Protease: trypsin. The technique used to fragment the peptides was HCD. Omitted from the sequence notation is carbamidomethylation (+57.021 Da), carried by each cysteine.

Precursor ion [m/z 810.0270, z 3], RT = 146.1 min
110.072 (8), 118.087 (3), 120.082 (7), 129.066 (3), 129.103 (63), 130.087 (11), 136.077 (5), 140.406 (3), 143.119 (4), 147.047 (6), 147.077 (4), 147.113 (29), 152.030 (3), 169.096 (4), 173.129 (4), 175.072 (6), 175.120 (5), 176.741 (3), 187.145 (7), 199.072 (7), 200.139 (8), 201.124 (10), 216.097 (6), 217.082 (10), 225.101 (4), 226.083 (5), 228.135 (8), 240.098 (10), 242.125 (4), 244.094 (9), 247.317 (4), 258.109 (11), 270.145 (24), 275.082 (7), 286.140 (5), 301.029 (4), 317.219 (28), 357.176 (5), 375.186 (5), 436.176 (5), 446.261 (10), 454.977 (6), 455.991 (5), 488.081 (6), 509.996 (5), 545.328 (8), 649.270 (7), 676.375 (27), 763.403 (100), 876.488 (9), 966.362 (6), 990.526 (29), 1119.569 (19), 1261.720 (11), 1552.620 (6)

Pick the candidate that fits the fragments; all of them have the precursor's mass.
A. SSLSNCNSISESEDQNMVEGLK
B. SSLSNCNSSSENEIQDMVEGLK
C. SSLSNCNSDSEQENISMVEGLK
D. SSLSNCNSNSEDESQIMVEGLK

C, i.e. SSLSNCNSDSEQENISMVEGLK. Matched b and y ion counts: 8 for A, 8 for B, 12 for C and 8 for D.

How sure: secure, 99%
Explained peaks: 763.403: y7, 129.103: y1-H2O, 147.113: y1, 990.526: y9, 317.219: y3, 676.375: y6, 270.145: b3-H2O, 1119.569: y10, 130.087: y1-NH3, 258.109: internal-EQ, 201.124: internal-SL, 446.261: y4, 217.082: internal-SE, 240.098: internal-EQ-H2O, 876.488: y8, 244.094: internal-EN, 545.328: y5, 228.135: internal-NI, 200.139: internal-NI-CO, 275.082: internal-NC, 649.270: b6, 199.072: internal-SE-H2O, 216.097: internal-EN-CO, 175.072: b2, 357.176: b4-H2O, 375.186: b4, 226.083: internal-EN-H2O, 286.140: internal-VEG, 173.129: internal-SL-CO, 147.077: a2